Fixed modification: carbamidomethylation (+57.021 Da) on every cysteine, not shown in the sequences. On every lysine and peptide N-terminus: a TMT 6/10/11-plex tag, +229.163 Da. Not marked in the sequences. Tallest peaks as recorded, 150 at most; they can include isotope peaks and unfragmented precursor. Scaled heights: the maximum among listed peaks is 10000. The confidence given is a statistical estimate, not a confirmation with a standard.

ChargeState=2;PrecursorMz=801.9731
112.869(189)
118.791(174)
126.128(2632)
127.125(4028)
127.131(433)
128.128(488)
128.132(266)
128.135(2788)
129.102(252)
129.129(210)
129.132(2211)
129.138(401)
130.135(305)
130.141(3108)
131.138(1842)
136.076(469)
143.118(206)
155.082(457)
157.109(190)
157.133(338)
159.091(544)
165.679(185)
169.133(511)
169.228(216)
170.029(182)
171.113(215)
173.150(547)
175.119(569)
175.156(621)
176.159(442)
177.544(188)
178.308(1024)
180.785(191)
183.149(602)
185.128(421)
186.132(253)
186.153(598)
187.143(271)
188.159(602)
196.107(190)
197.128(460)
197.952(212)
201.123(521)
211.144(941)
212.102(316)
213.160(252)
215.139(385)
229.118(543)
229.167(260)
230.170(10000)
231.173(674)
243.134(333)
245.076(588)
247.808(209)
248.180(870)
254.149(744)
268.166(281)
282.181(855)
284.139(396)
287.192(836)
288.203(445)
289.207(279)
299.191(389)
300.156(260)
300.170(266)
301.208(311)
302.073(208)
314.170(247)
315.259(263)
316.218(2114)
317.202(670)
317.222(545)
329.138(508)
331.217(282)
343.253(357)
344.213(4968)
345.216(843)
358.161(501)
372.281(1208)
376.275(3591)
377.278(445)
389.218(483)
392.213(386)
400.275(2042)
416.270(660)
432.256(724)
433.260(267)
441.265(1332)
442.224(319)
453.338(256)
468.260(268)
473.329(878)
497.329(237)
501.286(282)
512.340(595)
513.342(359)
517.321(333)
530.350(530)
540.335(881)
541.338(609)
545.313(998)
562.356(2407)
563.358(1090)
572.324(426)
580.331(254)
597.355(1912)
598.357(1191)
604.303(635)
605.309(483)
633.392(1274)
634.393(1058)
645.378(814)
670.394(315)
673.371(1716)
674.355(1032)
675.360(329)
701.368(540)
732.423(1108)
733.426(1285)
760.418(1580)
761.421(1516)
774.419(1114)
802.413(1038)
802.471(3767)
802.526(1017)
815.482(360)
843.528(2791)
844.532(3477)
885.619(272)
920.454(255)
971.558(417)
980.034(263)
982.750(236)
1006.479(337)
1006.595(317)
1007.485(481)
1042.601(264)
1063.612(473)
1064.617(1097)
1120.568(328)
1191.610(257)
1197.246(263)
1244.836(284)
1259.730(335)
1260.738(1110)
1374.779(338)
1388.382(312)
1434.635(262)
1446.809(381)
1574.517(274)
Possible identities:
1) NPVGYPLAWK | confident
Modifications: only the fixed ones
Formula: C72[13C]8H121N15[15N]2O17
Precursor mass error: -1.2 ppm
Backbone bonds with an ion: 8 of 9
Protein: Endoplasmic reticulum aminopeptidase 1 (Erap1, Q9EQH2)
Location: 831-840
Precursor neutral mass: 1601.932 Da
Residues whose order the peaks leave open: P6-L7
Fragment annotation:
376.275 y1
562.356 y2
633.392 y3
843.528 y5
1006.595 y6
1063.612 y7
1259.730 y9
344.213 b1
441.265 b2
540.335 b3
597.355 b4
760.418 b5
580.331 b4-NH3
316.218 a1
512.340 a3
732.423 a5
254.149 int PVG
282.181 int PLA
468.260 int PLAW
136.076 imm Y
159.091 imm W
230.170 whole tag
126.128 reporter ion
127.125 reporter ion
127.131 reporter ion
128.128 reporter ion
128.132 reporter ion
128.135 reporter ion
129.129 reporter ion
129.132 reporter ion
129.138 reporter ion
130.135 reporter ion
130.141 reporter ion
131.138 reporter ion
231.173 whole tag 13C
317.222 a1 13C
345.216 b1 13C
377.278 y1 13C
513.342 a3 13C
541.338 b3 13C
563.358 y2 13C
598.357 b4 13C
634.393 y3 13C
761.421 b5 13C

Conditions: Sample: Mus musculus. Experimental condition: material: jejunal tissue. Protein cleavage by trypsin. Run on Orbitrap Fusion Lumos, fragmented with HCD.